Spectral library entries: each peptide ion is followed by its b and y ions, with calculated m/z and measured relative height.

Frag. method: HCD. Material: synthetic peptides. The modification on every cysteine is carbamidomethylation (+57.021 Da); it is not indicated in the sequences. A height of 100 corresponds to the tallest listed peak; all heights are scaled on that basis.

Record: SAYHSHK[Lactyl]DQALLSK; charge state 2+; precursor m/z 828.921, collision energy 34
(147.113 11) y(1)
(234.145 39) y(2)
(347.229 29) y(3)
(459.199 14) b(4)
(460.313 12) y(4)
(546.231 9) b(5)
(563.749 57) b(9)^2+
(599.268 100) b(10)^2+
(655.810 16) b(11)^2+
(659.409 7) y(6)
(668.354 15) y(11)^2+
(683.290 5) b(6)
(749.886 7) y(12)^2+
(774.436 6) y(7)
(883.406 11) b(7)
(974.552 7) y(8)
(998.433 16) b(8)
(1111.611 13) y(9)
(1126.491 11) b(9)
(1197.528 25) b(10)
(1198.643 13) y(10)
(1310.612 19) b(11)
(1335.702 5) y(11)
(1423.696 8) b(12)

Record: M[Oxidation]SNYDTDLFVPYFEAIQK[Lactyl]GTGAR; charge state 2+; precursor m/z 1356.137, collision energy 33
(175.119 5) y(1)
(235.075 10) b(2)
(246.156 1) y(2)
(303.178 2) y(3)
(349.118 6) b(3)
(404.225 1) y(4)
(461.247 6) y(5)
(512.181 5) b(4)
(627.208 4) b(5)
(661.363 5) y(6)
(728.256 2) b(6)
(755.388 1) y(13)^2+
(789.421 8) y(7)
(843.283 5) b(7)
(902.505 4) y(8)
(956.367 4) b(8)
(973.543 9) y(9)
(1102.585 5) y(10)
(1103.435 2) b(9)
(1202.503 1) b(10)
(1249.654 5) y(11)
(1412.717 3) y(12)
(1509.770 100) y(13)
(1608.838 18) y(14)
(1755.906 9) y(15)
(1868.990 3) y(16)
(1984.017 1) y(17)

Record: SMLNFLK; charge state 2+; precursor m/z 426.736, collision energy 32
(147.113 16) y(1)
(219.080 25) b(2)
(260.197 16) y(2)
(261.158 3) y(4)^2+
(317.700 2) y(5)^2+
(332.164 2) b(3)
(383.220 3) y(6)^2+
(407.265 14) y(3)
(521.308 25) y(4)
(593.275 1) b(5)
(634.392 100) y(5)
(706.359 1) b(6)
(765.433 9) y(6)

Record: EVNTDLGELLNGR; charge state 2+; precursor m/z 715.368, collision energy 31
(175.119 74) y(1)
(229.118 100) b(2)
(232.140 20) y(2)
(343.161 17) b(3)
(346.183 19) y(3)
(444.209 10) b(4)
(459.267 20) y(4)
(559.236 7) b(5)
(572.352 22) y(5)
(601.312 1) y(11)^2+
(701.394 20) y(6)
(758.416 90) y(7)
(858.384 1) b(8)
(871.500 53) y(8)
(986.527 32) y(9)
(1084.552 1) b(10)
(1087.574 12) y(10)
(1201.617 35) y(11)
(1300.686 1) y(12)

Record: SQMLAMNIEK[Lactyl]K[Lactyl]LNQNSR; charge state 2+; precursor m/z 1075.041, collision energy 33
(175.119 100) y(1)
(216.098 97) b(2)
(347.138 41) b(3)
(731.379 38) y(6)
(1131.612 44) y(8)
(1260.654 71) y(9)
(1373.738 27) y(10)
(1618.822 41) y(12)
(1689.859 65) y(13)

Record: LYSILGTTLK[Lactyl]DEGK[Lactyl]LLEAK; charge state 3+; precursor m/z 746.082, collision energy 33
(147.113 34) y(1)
(218.150 41) y(2)
(277.155 30) b(2)
(347.193 30) y(3)
(364.187 32) b(3)
(460.277 46) y(4)
(477.271 10) b(4)
(573.361 31) y(5)
(590.355 5) b(5)
(637.846 10) y(10)^2+
(647.376 4) b(6)
(748.424 4) b(7)
(773.477 9) y(6)
(830.498 56) y(7)
(959.541 26) y(8)
(1074.568 100) y(9)
(1274.684 46) y(10)
(1277.699 4) b(11)
(1387.768 11) y(11)

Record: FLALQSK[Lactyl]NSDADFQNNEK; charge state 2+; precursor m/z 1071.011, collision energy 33
(147.113 15) y(1)
(261.160 100) b(2)
(332.197 79) b(3)
(390.198 18) y(3)
(504.241 35) y(4)
(632.300 19) y(5)
(779.368 40) y(6)
(894.395 23) y(7)
(965.432 45) y(8)
(1080.459 14) y(9)
(1167.491 25) y(10)
(1281.534 32) y(11)
(1481.650 16) y(12)
(1568.682 44) y(13)
(1696.741 11) y(14)

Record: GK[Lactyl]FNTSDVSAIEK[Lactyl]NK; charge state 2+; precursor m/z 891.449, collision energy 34
(147.113 14) y(1)
(258.145 100) b(2)
(261.156 25) y(2)
(405.213 13) b(3)
(461.272 28) y(3)
(590.314 31) y(4)
(620.304 5) b(5)
(703.398 14) y(5)
(774.436 7) y(6)
(861.468 27) y(7)
(960.536 7) y(8)
(1075.563 9) y(9)
(1162.595 11) y(10)
(1263.643 4) y(11)
(1377.686 6) y(12)

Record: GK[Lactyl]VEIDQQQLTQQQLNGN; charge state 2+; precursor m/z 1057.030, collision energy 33
(133.061 8) y(1)
(190.082 8) y(2)
(258.145 100) b(2)
(304.125 23) y(3)
(357.213 52) b(3)
(417.209 6) y(4)
(486.256 33) b(4)
(545.268 7) y(5)
(673.326 6) y(6)
(714.367 7) b(6)
(842.425 13) b(7)
(970.484 12) b(8)
(1098.543 21) b(9)
(1211.627 15) b(10)
(1312.674 9) b(11)
(1440.733 16) b(12)

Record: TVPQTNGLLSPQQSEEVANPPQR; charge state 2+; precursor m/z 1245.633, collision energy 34
(175.119 21) y(1)
(400.230 8) y(3)
(497.283 100) y(4)
(611.326 25) y(5)
(682.363 17) y(6)
(781.432 10) y(7)
(811.431 8) b(8)
(1126.549 13) y(10)
(1254.607 8) y(11)
(1479.719 70) y(13)
(1566.751 42) y(14)
(1679.835 25) y(15)